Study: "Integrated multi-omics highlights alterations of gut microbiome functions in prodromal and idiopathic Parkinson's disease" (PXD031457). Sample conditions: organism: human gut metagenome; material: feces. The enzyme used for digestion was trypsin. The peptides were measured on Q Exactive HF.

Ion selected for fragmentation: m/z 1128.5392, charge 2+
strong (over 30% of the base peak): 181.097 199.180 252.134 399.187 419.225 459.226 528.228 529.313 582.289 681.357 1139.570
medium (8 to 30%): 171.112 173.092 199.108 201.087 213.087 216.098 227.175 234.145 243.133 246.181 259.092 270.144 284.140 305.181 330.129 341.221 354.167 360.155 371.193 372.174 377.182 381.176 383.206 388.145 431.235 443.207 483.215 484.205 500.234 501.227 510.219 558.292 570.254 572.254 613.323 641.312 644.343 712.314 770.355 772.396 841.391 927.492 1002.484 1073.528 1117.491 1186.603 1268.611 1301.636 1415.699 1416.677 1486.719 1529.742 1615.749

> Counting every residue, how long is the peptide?
Number of residues: 20.

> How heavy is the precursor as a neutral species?
From (m/z − 1.00728) × 2 we get 2255.064 Da.

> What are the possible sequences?
PTAEELEAFEPDFVVYNASK
Confidence: very strong, 99%
Could also be: -

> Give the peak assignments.
582.289  y5
399.187  b4
1139.570  y10
528.228  b5
681.357  y6
252.134  b3-H2O
419.225  y4
181.097  b2-H2O
459.226  internal-PDFV
270.144  b3
199.108  b2
330.129  internal-AEE
641.312  b6
360.155  internal-PDF
558.292  internal-PDFVV
510.219  b5-H2O
841.391  b8
201.087  internal-AE
770.355  b7
1486.719  y13
927.492  y8
381.176  b4-H2O
371.193  a4
305.181  y3
171.112  a2
234.145  y2
1268.611  y11
259.092  internal-EE
213.087  internal-PD
372.174  internal-EEL
1615.749  y14
500.234  a5
377.182  internal-VYN
173.092  internal-TA
243.133  internal-EL
1117.491  b10
354.167  internal-EEL-H2O

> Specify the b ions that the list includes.
b2, b3, b4, b5, b6, b7, b8 and b10.

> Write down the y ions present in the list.
y2, y3, y4, y5, y6, y8, y10, y11, y13 and y14.